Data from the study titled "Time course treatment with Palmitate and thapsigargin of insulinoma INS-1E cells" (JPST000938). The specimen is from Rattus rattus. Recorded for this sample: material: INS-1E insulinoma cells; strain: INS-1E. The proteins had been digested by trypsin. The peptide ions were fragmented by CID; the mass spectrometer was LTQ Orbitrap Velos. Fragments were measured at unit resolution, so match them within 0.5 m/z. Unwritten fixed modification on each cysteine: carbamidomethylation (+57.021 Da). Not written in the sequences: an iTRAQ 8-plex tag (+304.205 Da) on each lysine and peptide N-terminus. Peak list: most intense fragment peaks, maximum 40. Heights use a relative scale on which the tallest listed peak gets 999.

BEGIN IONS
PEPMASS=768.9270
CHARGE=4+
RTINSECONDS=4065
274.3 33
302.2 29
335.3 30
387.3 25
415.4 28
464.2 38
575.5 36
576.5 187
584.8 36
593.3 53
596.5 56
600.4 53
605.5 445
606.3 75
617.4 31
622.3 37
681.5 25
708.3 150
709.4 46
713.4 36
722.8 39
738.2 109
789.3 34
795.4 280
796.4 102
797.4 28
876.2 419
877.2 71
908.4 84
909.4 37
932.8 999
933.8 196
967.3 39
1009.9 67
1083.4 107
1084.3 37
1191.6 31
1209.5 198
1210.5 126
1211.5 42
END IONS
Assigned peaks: [(335.3, "y2"), (464.2, "y3"), (576.5, "b5^2+"), (593.3, "y4"), (596.5, "y10-H2O^2+"), (605.5, "y10^2+"), (681.5, "b7^2+"), (708.3, "y5"), (709.4, "y5 iso1"), (738.2, "b8^2+"), (795.4, "y6"), (796.4, "y6 iso1"), (876.2, "b10^2+"), (908.4, "y7"), (909.4, "y7 iso1"), (932.8, "b11^2+"), (1009.9, "b13^2+"), (1083.4, "b14^2+"), (1191.6, "y10-H2O"), (1209.5, "y10"), (1210.5, "y10 iso1")]
Peptide candidates:
- TLSLKPLLFEIPGFLSDEECR	very strong, 99%
PTMs: only the fixed ones; Molecular formula: C126[13C]14H226N32[15N]2O40S; Calculated mass: 3071.6827 Da; Explained intensity: 80%; Cleavages seen: 12 of 20; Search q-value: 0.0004; Residues the ladder does not order: T1-K5, P6-L7, F9-E10, P12-G13, C20-R21